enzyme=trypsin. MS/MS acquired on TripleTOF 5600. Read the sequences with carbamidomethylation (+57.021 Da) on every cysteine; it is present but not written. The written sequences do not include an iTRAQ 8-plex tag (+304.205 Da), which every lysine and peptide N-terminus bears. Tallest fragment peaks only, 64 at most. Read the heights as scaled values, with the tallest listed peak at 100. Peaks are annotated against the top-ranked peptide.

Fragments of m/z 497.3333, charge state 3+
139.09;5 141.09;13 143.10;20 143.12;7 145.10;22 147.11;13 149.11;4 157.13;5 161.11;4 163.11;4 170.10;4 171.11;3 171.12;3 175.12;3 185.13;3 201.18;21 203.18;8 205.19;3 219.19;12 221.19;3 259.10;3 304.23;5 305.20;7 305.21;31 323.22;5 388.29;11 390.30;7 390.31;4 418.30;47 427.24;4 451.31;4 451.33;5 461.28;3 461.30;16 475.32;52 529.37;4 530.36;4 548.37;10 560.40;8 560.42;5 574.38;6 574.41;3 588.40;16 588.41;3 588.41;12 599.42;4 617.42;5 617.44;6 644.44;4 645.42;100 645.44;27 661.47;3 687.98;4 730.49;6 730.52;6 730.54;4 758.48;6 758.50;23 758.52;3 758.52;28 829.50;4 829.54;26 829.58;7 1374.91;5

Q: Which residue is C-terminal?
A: Proline [P].

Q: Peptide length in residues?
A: The peptide is 9 residues long.

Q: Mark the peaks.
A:
m/z 548.37: y2 +KP
m/z 661.47: y3 +L
m/z 418.30: b1 +I
m/z 475.32: b2 +G
m/z 588.41: b3 +L
m/z 645.42: b4 +G
m/z 758.52: b5 +L
m/z 829.54: b6 +A
m/z 1374.91: b8 +LK
m/z 687.98: b8++
m/z 530.36: y2-H2O
m/z 644.44: y3-NH3
m/z 390.30: a1
m/z 560.40: a3
m/z 730.52: a5
m/z 305.21: tag ion

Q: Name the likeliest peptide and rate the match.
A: IGLGLALKP
ID confidence: 0.95

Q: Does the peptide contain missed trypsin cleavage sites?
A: Zero missed sites.